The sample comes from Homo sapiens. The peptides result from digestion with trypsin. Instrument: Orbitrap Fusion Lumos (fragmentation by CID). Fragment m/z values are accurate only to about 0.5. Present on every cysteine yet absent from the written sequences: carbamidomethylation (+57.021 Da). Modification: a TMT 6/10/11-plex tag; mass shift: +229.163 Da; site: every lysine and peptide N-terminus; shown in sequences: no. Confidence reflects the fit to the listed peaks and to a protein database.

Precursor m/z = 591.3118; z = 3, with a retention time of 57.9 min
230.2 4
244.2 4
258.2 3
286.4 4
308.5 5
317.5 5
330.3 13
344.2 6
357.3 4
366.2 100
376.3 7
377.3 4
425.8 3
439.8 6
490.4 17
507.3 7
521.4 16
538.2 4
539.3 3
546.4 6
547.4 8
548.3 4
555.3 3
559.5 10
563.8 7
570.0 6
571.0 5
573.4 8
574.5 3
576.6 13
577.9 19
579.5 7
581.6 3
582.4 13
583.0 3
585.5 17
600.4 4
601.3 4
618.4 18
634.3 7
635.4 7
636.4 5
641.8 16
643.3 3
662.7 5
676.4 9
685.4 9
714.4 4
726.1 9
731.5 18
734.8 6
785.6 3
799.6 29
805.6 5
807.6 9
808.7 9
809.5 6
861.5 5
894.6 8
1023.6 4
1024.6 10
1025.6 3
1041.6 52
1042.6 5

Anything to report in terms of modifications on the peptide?
No modifications to list.

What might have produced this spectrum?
{"RETDFYLQSVER": "99%"}

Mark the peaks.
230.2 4 none
244.2 4 none
258.2 3 b(2) 2+
286.4 4 none
308.5 5 none
317.5 5 none
330.3 13 none
344.2 6 none
357.3 4 none
366.2 100 y(6) 2+ or b(4) 2+
376.3 7 none
377.3 4 none
425.8 3 none
439.8 6 none
490.4 17 y(4)
507.3 7 none
521.4 16 y(8) 2+ or b(6) 2+
538.2 4 none
539.3 3 none
546.4 6 none
547.4 8 none
548.3 4 none
555.3 3 none
559.5 10 none
563.8 7 none
570.0 6 none
571.0 5 none
573.4 8 none
574.5 3 none
576.6 13 none
577.9 19 b(7) 2+
579.5 7 none
581.6 3 none
582.4 13 none
583.0 3 none
585.5 17 p-H2O 3+
600.4 4 y(5)-H2O
601.3 4 y(5)-NH3
618.4 18 y(5)
634.3 7 none
635.4 7 none
636.4 5 none
641.8 16 b(8) 2+
643.3 3 none
662.7 5 none
676.4 9 b(9)-H2O 2+
685.4 9 none
714.4 4 none
726.1 9 b(10)-H2O 2+
731.5 18 y(6) or b(4)
734.8 6 none
785.6 3 none
799.6 29 b(11) 2+
805.6 5 none
807.6 9 none
808.7 9 none
809.5 6 none
861.5 5 b(5)-NH3
894.6 8 y(7)
1023.6 4 none
1024.6 10 y(8)-NH3 or b(6)-NH3
1025.6 3 none
1041.6 52 y(8) or b(6)
1042.6 5 none